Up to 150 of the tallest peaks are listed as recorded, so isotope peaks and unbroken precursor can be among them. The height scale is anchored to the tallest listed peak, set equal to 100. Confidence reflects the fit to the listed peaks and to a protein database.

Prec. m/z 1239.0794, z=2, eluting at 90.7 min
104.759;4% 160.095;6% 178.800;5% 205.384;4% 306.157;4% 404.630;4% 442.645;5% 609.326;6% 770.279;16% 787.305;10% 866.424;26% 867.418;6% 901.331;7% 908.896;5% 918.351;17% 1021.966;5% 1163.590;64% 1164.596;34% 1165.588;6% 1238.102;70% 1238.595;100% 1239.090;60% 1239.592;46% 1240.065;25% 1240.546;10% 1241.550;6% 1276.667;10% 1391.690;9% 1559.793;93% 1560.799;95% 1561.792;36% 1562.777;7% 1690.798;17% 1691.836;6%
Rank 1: AEVENDEMPADLPSLAADFVESK - strong, 90%
Mods: none | Calculated mass: 2476.1316 Da | Backbone bonds with an ion: 7 of 22 | From protein: Albumin (ALB, P02768) | Position in protein: 315-337
Annotation: 609.33 = y5; 770.28 = b7-NH3; 787.31 = b7; 866.42 = y8; 901.33 = b8-NH3; 918.35 = b8; 1163.59 = y11; 1164.60 = y11 13C; 1276.67 = y12; 1391.69 = y13; 1559.79 = y15; 1560.80 = y15 13C; 1561.79 = y15 13C2

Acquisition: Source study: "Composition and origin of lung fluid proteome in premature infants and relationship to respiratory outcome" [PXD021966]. Sample origin: Homo sapiens. Conditions of this sample: material: tracheal aspirate; clinical group: intubated premature infant with lung injury. Peptides were produced with trypsin as the protease. Setup: Q Exactive, HCD.